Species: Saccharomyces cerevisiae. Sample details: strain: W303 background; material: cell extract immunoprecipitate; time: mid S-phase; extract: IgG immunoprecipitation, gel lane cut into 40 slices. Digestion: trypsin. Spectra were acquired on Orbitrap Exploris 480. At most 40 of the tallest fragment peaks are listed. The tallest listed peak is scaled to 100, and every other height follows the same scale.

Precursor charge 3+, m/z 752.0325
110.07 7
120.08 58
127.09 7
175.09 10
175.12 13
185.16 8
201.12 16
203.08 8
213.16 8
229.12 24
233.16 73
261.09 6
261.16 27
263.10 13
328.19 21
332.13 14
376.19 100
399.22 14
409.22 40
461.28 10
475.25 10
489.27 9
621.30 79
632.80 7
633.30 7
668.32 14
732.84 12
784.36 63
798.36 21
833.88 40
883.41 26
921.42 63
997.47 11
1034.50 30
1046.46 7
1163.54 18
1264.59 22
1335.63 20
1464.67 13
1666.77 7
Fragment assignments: y1 (175.12), y3 (409.22), y5 (621.30), y6 (784.36), y7 (921.42), y8 (1034.50), y9 (1163.54), y10 (1264.59), y10^2 (632.80), y11 (1335.63), y11^2 (668.32), y12 (1464.67), y12^2 (732.84), y13^2 (798.36), y14 (1666.77), y14^2 (833.88), y15^2 (883.41), y17^2 (997.47), b2 (261.16), b3 (376.19), b4 (489.27), a2 (233.16), a4 (461.28), internal-AM-28 (175.09), internal-LV-28 (185.16), internal-DL-28 (201.12), internal-AM (203.08), internal-LV (213.16), internal-DL (229.12), internal-ME (261.09), internal-FD (263.10), internal-DLV (328.19), internal-AME (332.13), internal-DLVA (399.22), internal-FDLV (475.25), imm H (110.07), imm F (120.08), y10^2 13C (633.30)
Likeliest peptide: IFDLVAMEATELHYPDYAR [0.99]
Matched intensity: 99% | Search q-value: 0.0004 | Protein match: DNA replication licensing factor MCM2 (MCM2, P29469) | Position in protein: 270-288 | Species: Saccharomyces cerevisiae | Precursor neutral mass: 2253.076 Da